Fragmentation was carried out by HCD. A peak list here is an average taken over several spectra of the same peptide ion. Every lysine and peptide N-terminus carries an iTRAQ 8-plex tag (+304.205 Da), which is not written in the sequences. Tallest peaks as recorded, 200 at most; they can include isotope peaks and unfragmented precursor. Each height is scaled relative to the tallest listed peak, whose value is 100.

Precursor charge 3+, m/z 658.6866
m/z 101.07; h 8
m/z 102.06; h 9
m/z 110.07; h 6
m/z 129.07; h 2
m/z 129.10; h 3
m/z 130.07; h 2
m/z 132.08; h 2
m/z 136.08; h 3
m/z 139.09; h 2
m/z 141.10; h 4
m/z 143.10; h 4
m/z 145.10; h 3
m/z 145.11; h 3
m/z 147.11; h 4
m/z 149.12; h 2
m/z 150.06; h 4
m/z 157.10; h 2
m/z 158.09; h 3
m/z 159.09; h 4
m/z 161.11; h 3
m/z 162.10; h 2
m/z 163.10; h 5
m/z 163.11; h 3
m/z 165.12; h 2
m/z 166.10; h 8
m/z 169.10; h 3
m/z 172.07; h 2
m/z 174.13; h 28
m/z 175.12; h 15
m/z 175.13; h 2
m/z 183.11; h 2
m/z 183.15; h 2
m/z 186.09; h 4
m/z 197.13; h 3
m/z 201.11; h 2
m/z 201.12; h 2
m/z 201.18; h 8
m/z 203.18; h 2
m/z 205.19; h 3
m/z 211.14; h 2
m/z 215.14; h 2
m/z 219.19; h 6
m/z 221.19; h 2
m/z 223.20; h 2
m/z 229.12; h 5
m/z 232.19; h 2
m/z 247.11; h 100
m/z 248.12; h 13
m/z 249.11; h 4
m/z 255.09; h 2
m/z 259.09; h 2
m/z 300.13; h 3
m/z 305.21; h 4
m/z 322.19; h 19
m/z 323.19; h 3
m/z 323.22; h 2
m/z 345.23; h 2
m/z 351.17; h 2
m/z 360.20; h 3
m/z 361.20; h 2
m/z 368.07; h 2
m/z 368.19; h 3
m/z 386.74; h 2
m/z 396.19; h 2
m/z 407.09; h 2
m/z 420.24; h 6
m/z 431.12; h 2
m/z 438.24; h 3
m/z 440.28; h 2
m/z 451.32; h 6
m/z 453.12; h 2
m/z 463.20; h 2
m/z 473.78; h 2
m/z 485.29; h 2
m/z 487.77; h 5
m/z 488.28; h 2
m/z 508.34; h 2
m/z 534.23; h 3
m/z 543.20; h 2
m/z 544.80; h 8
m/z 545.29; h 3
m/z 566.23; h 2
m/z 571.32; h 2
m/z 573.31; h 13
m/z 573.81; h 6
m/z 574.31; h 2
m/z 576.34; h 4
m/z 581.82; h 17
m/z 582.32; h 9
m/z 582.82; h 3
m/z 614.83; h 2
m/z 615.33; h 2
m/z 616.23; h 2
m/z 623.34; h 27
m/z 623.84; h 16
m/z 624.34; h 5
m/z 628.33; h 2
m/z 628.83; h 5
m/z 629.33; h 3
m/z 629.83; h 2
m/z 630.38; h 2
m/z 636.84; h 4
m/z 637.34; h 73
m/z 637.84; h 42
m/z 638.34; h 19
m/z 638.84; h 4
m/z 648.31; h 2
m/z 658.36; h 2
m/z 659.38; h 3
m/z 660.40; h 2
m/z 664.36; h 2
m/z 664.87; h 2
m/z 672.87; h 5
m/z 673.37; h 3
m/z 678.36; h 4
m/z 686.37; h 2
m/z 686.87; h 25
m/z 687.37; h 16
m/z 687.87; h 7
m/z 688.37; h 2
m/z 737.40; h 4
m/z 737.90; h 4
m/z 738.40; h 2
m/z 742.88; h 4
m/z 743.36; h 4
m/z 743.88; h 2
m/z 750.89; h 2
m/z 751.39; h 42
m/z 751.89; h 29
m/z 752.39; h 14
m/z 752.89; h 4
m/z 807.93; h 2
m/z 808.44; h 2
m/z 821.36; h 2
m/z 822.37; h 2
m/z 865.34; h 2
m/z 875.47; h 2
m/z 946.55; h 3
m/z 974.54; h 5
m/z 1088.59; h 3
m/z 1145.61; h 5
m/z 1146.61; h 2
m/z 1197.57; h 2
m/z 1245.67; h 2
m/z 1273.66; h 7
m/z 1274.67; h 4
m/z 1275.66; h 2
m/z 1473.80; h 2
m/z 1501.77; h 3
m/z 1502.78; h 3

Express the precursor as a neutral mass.
Using (m/z − 1.00728) × 3, the mass is 1973.038 Da.

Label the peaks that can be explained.
101.07 immonium Q | 102.06 immonium E | 150.06 y1 | 158.09 internal GQ-CO | 172.07 internal NG | 183.15 internal LP-CO | 186.09 internal GQ | 201.12 internal VE-CO | 211.14 internal LP | 229.12 internal VE | 247.11 y2 | 248.12 y2 M+1 | 300.13 internal NGQ | 305.21 whole tag | 360.20 y3 | 420.24 b1 | 438.24 b5++ | 487.77 b6++ | 488.28 b6++ M+1 | 544.80 b7++ | 545.29 b7++ M+1 | 573.31 b8++ | 573.81 b8++ M+1 | 574.31 b8++ M+2 | 576.34 b2 | 628.33 b9-H2O++ | 628.83 b9-NH3++ | 629.33 b9-NH3++ M+1 | 629.83 b9-NH3++ M+2 | 637.34 b9++ | 637.84 b9++ M+1 | 638.34 b9++ M+2 | 638.84 b9++ M+3 | 678.36 b10-NH3++ | 686.87 b10++ | 687.37 b10++ M+1 | 687.87 b10++ M+2 | 688.37 b10++ M+3 | 742.88 b11-NH3++ | 751.39 b11++ | 751.89 b11++ M+1 | 752.39 b11++ M+2 | 752.89 b11++ M+3 | 807.93 b12++ | 808.44 b12++ M+1 | 875.47 b5 | 946.55 a6 | 974.54 b6 | 1088.59 b7 | 1145.61 b8 | 1146.61 b8 M+1 | 1245.67 a9 | 1273.66 b9 | 1274.67 b9 M+1 | 1275.66 b9 M+2 | 1473.80 a11 | 1501.77 b11 | 1502.78 b11 M+1

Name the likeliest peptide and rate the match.
DRPMAVNGQVEILPM
Confidence: 0.99

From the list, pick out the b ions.
b1, b2, b5, b6, b7, b8, b9, b10, b11 and b12.

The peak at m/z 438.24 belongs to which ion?
Ion: b5++. m/z: 438.24. Corresponds to the first 5 residues (DRPMA), charge 2+.

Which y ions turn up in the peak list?
y1, y2 and y3.